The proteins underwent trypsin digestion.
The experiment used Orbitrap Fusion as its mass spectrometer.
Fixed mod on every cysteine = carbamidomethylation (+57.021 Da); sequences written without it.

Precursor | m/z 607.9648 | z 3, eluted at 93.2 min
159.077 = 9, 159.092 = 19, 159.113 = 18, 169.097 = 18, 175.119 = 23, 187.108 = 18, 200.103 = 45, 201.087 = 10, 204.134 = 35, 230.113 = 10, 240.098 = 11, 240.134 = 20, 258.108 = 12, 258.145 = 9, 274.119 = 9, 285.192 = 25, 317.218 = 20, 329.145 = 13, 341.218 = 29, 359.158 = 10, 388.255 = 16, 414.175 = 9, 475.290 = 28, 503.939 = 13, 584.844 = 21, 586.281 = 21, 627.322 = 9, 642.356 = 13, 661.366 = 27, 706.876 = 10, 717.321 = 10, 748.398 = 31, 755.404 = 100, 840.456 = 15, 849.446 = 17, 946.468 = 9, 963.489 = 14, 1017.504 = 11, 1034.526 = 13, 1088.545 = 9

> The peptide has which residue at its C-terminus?
K, lysine.

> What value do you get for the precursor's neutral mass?
Subtract 1.00728 from the m/z and multiply the result by 3: 1820.873 Da.

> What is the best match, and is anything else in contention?
VSAAEQMAANTSWSALGK - secure

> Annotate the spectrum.
159.077: SA internal, 159.092: Imm-W, 159.113: y3++, 169.097: b2-H2O, 187.108: b2, 201.087: AE internal, 204.134: y2, 230.113: SAA internal, 240.098: EQ-H2O internal, 240.134: b3-H2O, 258.108: EQ internal, 258.145: b3, 274.119: SW internal, 317.218: y3, 329.145: AEQ internal, 359.158: SAAE internal, 388.255: y4, 475.290: y5, 586.281: b6, 661.366: y6, 717.321: b7, 748.398: y7, 849.446: y8, 946.468: y9-NH3, 963.489: y9, 1017.504: y10-NH3, 1034.526: y10, 1088.545: y11-NH3